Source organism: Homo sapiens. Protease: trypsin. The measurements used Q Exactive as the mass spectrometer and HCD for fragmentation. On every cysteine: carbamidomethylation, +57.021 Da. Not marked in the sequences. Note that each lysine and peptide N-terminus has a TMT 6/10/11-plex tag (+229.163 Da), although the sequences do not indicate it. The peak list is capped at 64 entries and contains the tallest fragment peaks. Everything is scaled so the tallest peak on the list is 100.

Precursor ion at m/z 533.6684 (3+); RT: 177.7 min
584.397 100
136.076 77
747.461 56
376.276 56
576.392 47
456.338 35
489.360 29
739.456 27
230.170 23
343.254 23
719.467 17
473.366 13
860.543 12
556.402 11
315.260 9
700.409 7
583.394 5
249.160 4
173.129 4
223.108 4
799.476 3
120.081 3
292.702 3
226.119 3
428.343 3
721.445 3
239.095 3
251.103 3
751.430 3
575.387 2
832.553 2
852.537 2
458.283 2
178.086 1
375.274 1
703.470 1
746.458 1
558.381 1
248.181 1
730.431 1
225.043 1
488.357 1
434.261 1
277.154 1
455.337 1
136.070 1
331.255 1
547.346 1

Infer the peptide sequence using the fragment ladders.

Precursor (3+) at m/z 533.6684: neutral mass 1597.983 Da.

From the C-terminus, the y series, with water plus one proton (19.018) as its origin:
y1 376.276: +357.258 = K(+229.16)
y2 489.360: +113.084 = L/I
y3 576.392: +87.032 = S
y4 739.456: +163.064 = Y
y5 852.537: +113.081 = L/I
MH+ minus the last y ion: 746.45 = maybe C(+57.02) + K(+229.16), after taking off the terminal +229.16; order not shown

The b ions, taken from the N-terminus, build up from a proton (1.007):
b1 343.254: +342.247 = L/I with the terminal +229.16
b2 456.338: +113.084 = L/I
b3 584.397: +128.059 = Q
b4 747.461: +163.064 = Y
b5 860.543: +113.082 = L/I

Calculated mass 1597.985 Da; matched peptide LLQYLYSLK. Telling L from I takes more than these masses.

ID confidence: 0.99
Annotated peaks: y1 at 376.276, y2 at 489.360, y3 at 576.392, y4 at 739.456, y5 at 852.537, b1 at 343.254, b2 at 456.338, b3 at 584.397, b4 at 747.461, b5 at 860.543, y3-H2O at 558.381, y4-H2O at 721.445, b4-NH3 at 730.431, a1 at 315.260, a2 at 428.343, a3 at 556.402, a4 at 719.467, a5 at 832.553, YS-CO internal at 223.108, YL-CO internal at 249.160, YS internal at 251.103, YL internal at 277.154, imm. Y at 136.076, intact tag at 230.170